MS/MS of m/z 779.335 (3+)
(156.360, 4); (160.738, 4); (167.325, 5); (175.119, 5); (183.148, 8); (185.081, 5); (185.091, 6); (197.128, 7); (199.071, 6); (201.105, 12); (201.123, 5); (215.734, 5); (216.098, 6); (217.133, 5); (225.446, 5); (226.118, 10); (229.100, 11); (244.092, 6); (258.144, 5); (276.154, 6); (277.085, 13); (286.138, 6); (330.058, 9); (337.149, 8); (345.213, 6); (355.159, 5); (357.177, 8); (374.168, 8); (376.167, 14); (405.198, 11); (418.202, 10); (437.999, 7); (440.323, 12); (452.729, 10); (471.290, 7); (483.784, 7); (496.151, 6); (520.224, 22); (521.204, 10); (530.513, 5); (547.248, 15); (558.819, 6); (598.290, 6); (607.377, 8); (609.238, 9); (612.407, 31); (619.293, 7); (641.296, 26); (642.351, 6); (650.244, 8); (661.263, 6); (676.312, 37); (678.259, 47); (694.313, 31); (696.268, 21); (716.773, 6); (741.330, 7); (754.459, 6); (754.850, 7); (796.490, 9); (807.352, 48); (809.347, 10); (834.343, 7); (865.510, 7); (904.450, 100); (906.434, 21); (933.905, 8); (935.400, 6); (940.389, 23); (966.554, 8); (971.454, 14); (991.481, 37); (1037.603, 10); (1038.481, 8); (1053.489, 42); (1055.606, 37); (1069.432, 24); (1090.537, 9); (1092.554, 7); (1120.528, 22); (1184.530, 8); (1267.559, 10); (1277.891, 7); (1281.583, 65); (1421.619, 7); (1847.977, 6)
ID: RGS(+79.97)DLSPFEM(+15.99)ESPLFEENR, probability 95%
Bond coverage: 12 of 18; Observed mass: 2334.983 Da; Order not shown by the fragments: R1-D4, P7-F8, P13-L14, E17-N18
Peak annotations:
904.450	y7+
678.259	b6-H2O+
991.481	y8+
694.313	y5+
1069.432	b9+
940.389	b8+
1120.528	y9+
696.268	b6+
547.248	y4+
971.454	b9-H3PO4+
1267.559	y10+
521.204	internal-PFEM(+15.99)
418.202	y3+
452.729	y7++
609.238	b5+
374.168	internal-PFE
650.244	internal-PFEM(+15.99)E
598.290	b6-H3PO4+
496.151	b4+
716.773	b12++
175.119	y1+

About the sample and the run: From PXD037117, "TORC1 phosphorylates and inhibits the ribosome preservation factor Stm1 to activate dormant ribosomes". Species listed for the study: Saccharomyces cerevisiae and Homo sapiens. Conditions of this sample: extract: phosphopeptides (Fe(III)-IMAC enrichment). Mass spectrometer used: Orbitrap Fusion Lumos.